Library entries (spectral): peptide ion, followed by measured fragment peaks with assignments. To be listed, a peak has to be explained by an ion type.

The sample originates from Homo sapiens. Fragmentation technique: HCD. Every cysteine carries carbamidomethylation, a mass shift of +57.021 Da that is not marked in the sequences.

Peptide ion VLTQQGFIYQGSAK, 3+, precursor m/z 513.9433
- 120.081 | 100.0 = immonium F
- 129.102 | 19.9 = y1-H2O
- 130.086 | 10.7 = y1-NH3
- 136.075 | 66.3 = immonium Y
- 147.112 | 18.2 = y1
- 185.165 | 36.2 = a2
- 201.124 | 11.5 = y2-NH3
- 213.160 | 17.5 = b2
- 230.113 | 10.8 = internal TQ
- 292.128 | 13.0 = internal YQ
- 362.203 | 30.8 = y4
- 473.235 | 18.5 = y5-NH3
- 490.264 | 23.7 = y5
- 653.324 | 69.8 = y6
- 766.410 | 28.5 = y7
- 774.413 | 8.2 = b7
- 970.507 | 8.2 = y9
Match probability: 99%

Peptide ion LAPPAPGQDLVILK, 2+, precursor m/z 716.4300
- 129.103 | 3.3 = y1-H2O
- 130.087 | 2.2 = y1-NH3
- 141.103 | 1.6 = internal AP-CO
- 147.113 | 6.2 = y1
- 157.134 | 1.3 = a2
- 169.098 | 2.2 = internal AP
- 185.129 | 1.4 = b2
- 195.113 | 2.3 = internal PP
- 242.187 | 1.2 = y2-H2O
- 260.198 | 7.5 = y2
- 266.151 | 7.5 = internal APP
- 373.281 | 3.1 = y3
- 398.168 | 1.2 = internal PGQD
- 472.350 | 1.0 = y4
- 491.802 | 7.6 = y9²⁺
- 527.321 | 1.7 = y10²⁺
- 575.846 | 6.2 = y11²⁺
- 585.434 | 2.6 = y5
- 610.323 | 2.5 = internal PGQDLV
- 624.373 | 100.0 = y12²⁺
- 885.542 | 1.1 = y8
- 982.596 | 12.6 = y9
- 1053.637 | 3.1 = y10
- 1150.686 | 8.9 = y11
- 1247.742 | 1.9 = y12
Match probability: 90%

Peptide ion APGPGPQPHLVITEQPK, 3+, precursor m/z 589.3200
- 110.071 | 22.8 = immonium H
- 129.102 | 85.3 = y1-H2O
- 141.102 | 22.3 = a2
- 147.113 | 54.9 = y1
- 226.118 | 30.5 = b3
- 244.164 | 71.0 = y2
- 420.213 | 52.2 = b9²⁺
- 514.286 | 21.2 = y14³⁺
- 565.643 | 100.0 = y16³⁺
- 581.334 | 20.8 = y10²⁺
- 602.317 | 22.6 = y5
- 693.892 | 45.4 = y12²⁺
- 770.923 | 53.3 = y14²⁺
- 799.429 | 85.7 = y15²⁺
- 814.467 | 64.3 = y7
- 927.543 | 25.3 = y8
Match probability: 90%

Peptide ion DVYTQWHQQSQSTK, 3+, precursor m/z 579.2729
- 129.102 | 7.2 = y1-H2O
- 136.076 | 45.4 = immonium Y
- 147.113 | 4.3 = y1
- 187.107 | 100.0 = a2
- 215.103 | 19.7 = b2
- 266.125 | 4.2 = internal HQ
- 335.193 | 4.1 = y3
- 472.228 | 5.0 = y8²⁺
- 550.280 | 5.3 = y5
- 565.270 | 5.4 = y9²⁺
- 620.299 | 14.1 = y10-H2O²⁺
- 620.794 | 14.2 = y10-NH3²⁺
- 629.300 | 3.9 = y10²⁺
- 679.827 | 23.8 = y11²⁺
- 752.350 | 7.0 = y12-H2O²⁺
- 752.856 | 12.0 = y12-NH3²⁺
- 761.357 | 37.8 = y12²⁺
- 806.401 | 13.3 = y7
- 943.463 | 18.6 = y8
- 1129.549 | 12.8 = y9
Match probability: 99%